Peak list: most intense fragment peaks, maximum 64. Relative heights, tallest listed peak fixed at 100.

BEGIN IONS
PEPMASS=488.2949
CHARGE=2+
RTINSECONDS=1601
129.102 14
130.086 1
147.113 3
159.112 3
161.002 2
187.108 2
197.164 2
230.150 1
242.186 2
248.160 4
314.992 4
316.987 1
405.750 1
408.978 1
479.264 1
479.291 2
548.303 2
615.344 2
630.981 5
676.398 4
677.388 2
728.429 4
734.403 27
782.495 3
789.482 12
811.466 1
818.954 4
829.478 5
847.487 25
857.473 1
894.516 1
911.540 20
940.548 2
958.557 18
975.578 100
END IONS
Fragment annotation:
- y1 +K, 147.113
- y2 +T, 248.160
- y6, 677.388
- y7 +G, 734.403
- y8 +L, 847.487
- b2 +KL, 242.186
- b6, 615.344
- b7 +L, 728.429
- b8 +T, 829.478
- y1-H2O, 129.102
- y1-NH3, 130.086
- y2-H2O, 230.150
- b8-H2O, 811.466
- parent-H2O^2, 479.291
- parent, 975.578
Peptide matches: {"KLGSQTLTK": "99%"}
Formula: C42H78N12O14
Monoisotopic mass: 974.5760 Da
Precursor error: -0.8 ppm
Intensity explained: 68%
From protein: GTPase IMAP family member 2 (GIMAP2, Q9UG22)

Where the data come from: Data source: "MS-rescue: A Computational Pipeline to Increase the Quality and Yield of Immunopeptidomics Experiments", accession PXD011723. The sample originates from Homo sapiens. Detergent lysis, W6/32 anti-HLA class I immunoprecipitation, acid elution, reversed-phase prefractionation pooled into two fractions (odd/even), nano-UPLC-MS/MS on Orbitrap Fusion Lumos, unspecific cleavage, label-free. Sample details: strain: Jurkat; material: cells; health: T-cell acute lymphoblastic leukemia; treatment: lysis with sodium deoxycholate; dose: 0.25% (w/v); extract: HLA class I immunoprecipitation (W6/32); fraction: pooled even fractions. The workflow contained no protease digestion step. Instrument = Orbitrap Fusion Lumos.